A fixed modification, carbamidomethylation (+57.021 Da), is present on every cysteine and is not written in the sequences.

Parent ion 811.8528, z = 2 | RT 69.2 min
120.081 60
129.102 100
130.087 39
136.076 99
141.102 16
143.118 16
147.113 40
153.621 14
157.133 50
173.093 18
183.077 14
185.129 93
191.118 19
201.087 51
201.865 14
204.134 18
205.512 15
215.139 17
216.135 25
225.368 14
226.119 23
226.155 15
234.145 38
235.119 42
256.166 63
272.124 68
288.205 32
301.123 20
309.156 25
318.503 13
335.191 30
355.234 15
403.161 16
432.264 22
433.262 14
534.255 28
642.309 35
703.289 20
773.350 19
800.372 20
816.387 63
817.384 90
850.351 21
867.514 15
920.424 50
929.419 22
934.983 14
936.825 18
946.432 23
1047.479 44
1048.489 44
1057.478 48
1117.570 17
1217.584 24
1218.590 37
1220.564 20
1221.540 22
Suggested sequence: EAAMYHFMSGYTSK
Assignment confidence: 0.99
Elemental formula: C72H103N17O22S2
Error: +0.3 ppm
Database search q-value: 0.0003
Precursor neutral mass: 1621.691 Da
Stretches of unproven order: E1-A2, S9-Y11
Peaks accounted for:
120.081 60 immonium F
129.102 100 y1-H2O
130.087 39 y1-NH3
136.076 99 immonium Y
141.102 16 unassigned
143.118 16 unassigned
147.113 40 y1
153.621 14 unassigned
157.133 50 unassigned
173.093 18 a2
183.077 14 b2-H2O
185.129 93 unassigned
191.118 19 unassigned
201.087 51 b2
201.865 14 unassigned
204.134 18 unassigned
205.512 15 unassigned
215.139 17 unassigned
216.135 25 y2-H2O
225.368 14 unassigned
226.119 23 unassigned
226.155 15 unassigned
234.145 38 y2
235.119 42 unassigned
256.166 63 unassigned
272.124 68 b3
288.205 32 unassigned
301.123 20 unassigned
309.156 25 unassigned
318.503 13 unassigned
335.191 30 y3
355.234 15 unassigned
403.161 16 b4
432.264 22 unassigned
433.262 14 unassigned
534.255 28 unassigned
642.309 35 y6
703.289 20 b6
773.350 19 y7
800.372 20 unassigned
816.387 63 unassigned
817.384 90 unassigned
850.351 21 b7
867.514 15 unassigned
920.424 50 y8
929.419 22 unassigned
934.983 14 unassigned
936.825 18 unassigned
946.432 23 unassigned
1047.479 44 unassigned
1048.489 44 unassigned
1057.478 48 y9
1117.570 17 unassigned
1217.584 24 unassigned
1218.590 37 unassigned
1220.564 20 unassigned
1221.540 22 unassigned

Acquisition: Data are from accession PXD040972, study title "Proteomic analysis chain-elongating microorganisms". Sample details: organism: Clostridium kluyveri-dominated enrichment culture; material: cell pellet; medium: mineral medium. Digestion enzyme: trypsin. Instrument: Q Exactive (fragmentation by HCD).